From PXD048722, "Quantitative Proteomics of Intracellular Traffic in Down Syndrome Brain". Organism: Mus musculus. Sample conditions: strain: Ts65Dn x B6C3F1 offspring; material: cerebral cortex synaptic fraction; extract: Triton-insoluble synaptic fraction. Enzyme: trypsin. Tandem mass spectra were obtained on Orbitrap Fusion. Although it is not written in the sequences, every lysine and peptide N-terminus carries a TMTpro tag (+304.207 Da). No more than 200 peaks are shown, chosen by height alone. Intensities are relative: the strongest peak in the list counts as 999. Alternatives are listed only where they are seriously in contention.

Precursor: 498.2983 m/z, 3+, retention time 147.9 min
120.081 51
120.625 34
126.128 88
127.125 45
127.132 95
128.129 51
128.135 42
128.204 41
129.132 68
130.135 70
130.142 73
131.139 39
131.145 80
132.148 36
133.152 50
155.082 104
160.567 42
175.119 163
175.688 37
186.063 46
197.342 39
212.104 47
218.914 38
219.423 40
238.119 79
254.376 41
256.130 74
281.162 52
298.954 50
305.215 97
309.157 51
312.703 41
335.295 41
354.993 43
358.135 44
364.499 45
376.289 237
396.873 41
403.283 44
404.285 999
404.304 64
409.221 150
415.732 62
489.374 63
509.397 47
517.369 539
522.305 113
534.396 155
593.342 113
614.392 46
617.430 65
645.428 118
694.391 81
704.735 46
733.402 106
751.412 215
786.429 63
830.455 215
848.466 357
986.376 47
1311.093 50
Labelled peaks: 175.119 (y1), 409.221 (y3), 522.305 (y4), 593.342 (y5), 694.391 (y6), 751.412 (y7), 848.466 (y8), 404.285 (b1), 517.369 (b2), 645.428 (b3), 733.402 (y7-H2O), 830.455 (y8-H2O), 415.732 (y8-H2O^2+), 376.289 (a1), 489.374 (a2), 617.430 (a3), 155.082 (int PG), 238.119 (int PGT-H2O), 256.130 (int PGT), 120.081 (F immonium), 305.215 (tag ion), 126.128 (tag reporter), 127.125 (tag reporter), 127.132 (tag reporter), 128.129 (tag reporter), 128.135 (tag reporter), 129.132 (tag reporter), 130.135 (tag reporter), 130.142 (tag reporter), 131.139 (tag reporter), 131.145 (tag reporter), 132.148 (tag reporter), 133.152 (tag reporter)
Possible sequences:
#1 VLQPGTALFSR [near certain, 99%]
PTMs: only the fixed ones
Error: -0.2 ppm
Explained intensity: 78%
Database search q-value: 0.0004
Order taken from the database: F9-S10